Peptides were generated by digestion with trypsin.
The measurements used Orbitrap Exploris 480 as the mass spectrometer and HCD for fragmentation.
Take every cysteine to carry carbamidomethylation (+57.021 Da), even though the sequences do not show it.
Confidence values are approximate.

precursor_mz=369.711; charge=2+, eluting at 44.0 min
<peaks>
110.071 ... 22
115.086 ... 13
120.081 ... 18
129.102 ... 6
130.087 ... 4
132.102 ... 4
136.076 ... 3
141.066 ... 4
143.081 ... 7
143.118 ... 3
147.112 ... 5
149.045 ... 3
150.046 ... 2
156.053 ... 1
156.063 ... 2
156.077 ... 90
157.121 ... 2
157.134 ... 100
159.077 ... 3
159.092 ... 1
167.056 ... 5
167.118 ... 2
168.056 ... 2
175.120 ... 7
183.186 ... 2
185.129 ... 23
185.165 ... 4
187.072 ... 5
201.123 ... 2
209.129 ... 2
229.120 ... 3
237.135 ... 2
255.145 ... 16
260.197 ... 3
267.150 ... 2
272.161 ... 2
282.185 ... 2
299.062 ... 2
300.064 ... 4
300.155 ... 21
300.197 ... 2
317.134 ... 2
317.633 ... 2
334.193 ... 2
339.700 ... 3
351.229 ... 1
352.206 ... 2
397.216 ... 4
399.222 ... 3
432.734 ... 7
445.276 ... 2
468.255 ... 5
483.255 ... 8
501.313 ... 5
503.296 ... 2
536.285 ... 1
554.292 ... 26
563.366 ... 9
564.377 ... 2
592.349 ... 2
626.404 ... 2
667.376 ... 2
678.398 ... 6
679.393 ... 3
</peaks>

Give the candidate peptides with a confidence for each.
#1 ALADLVH (prob. 95%)

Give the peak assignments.
mz,ion
110.071,imm. H
156.077,y1
157.134,a2
159.077,internal AD-CO
167.118,b2-H2O
185.129,b2
187.072,internal AD
201.123,internal DL-CO
229.120,internal DL
237.135,y2-H2O
255.145,y2
300.155,internal LAD
334.193,y6^2
399.222,internal ADLV
483.255,y4
536.285,y5-H2O
554.292,y5
667.376,y6

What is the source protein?
Ferrochelatase, mitochondrial (FECH, P22830), residues 380 to 386.